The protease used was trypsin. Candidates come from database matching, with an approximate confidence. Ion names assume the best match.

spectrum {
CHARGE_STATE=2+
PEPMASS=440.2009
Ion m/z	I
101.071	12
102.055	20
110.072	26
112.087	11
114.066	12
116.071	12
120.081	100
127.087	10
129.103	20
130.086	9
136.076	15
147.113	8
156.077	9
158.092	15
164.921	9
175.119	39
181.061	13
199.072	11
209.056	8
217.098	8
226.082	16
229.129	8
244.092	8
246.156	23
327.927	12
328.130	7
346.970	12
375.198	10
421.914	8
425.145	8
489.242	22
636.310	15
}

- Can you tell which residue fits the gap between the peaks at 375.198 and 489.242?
  The step is 114.044; asparagine (N) has residue mass 114.043 and matches it.

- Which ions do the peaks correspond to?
  - 175.12: y1
- 246.16: y2
- 375.20: y3
- 489.24: y4
- 636.31: y5
- 244.09: b2
- 158.09: y1-NH3
- 229.13: y2-NH3
- 226.08: b2-H2O
- 102.06: a1
- 112.09: immonium R-NH3
- 120.08: immonium F

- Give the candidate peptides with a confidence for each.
  ENFNEAR 99%

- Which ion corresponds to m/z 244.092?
  The ion at m/z 244.092 is b2, corresponding to the first 2 residues (EN), charge 1+.

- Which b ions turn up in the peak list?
  b2.